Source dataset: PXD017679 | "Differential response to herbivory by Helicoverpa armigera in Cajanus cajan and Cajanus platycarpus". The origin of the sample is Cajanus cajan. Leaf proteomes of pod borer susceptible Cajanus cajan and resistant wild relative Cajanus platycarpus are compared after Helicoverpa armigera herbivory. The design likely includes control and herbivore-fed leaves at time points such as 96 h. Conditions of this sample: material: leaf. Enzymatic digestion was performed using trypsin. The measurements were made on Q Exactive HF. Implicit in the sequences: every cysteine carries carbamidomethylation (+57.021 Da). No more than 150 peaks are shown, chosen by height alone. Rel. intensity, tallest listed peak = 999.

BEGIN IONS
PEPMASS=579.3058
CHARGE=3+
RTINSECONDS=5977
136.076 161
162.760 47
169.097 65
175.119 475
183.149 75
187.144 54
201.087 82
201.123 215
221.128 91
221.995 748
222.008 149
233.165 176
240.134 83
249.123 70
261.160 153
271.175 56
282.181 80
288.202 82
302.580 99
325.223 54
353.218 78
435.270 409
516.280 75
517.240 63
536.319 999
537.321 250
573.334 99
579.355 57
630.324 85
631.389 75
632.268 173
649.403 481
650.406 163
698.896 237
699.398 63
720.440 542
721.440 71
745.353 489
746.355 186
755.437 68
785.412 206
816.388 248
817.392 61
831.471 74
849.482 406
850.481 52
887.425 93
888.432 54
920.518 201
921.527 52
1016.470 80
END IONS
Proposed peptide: LPAAYNDAAEALTFIR, 0.99
Molecular formula: C79H122N20O24
Calculated mass: 1734.8941 Da
Error: +0.9 ppm
Intensity explained: 78%
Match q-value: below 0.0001
Source protein: Gibberellin receptor GID1L2 (KK1_036636, A0A151RHK8)
Taxon: Cajanus cajan
Precursor neutral mass: 1734.896 Da
Order taken from the database: L1-A3
Peak assignments:
Imm-Y 136.076
internal PA 169.097
y1 175.119
a2 183.149
internal AE 201.087
internal TF-CO 221.128
internal FI-CO 233.165
internal PAA 240.134
internal TF 249.123
internal FI 261.160
y2-NH3 271.175
b3 282.181
y2 288.202
a4 325.223
b4 353.218
y3 435.270
b5 516.280
internal PAAYN 517.240
y4 536.319
y4 13C 537.321
b6 630.324
y5-H2O 631.389
internal PAAYND 632.268
y5 649.403
y5 13C 650.406
y6 720.440
y6 13C 721.440
b7 745.353
b7 13C 746.355
b8 816.388
b8 13C 817.392
y7-H2O 831.471
y7 849.482
y7 13C 850.481
b9 887.425
b9 13C 888.432
y8 920.518
y8 13C 921.527
b10 1016.470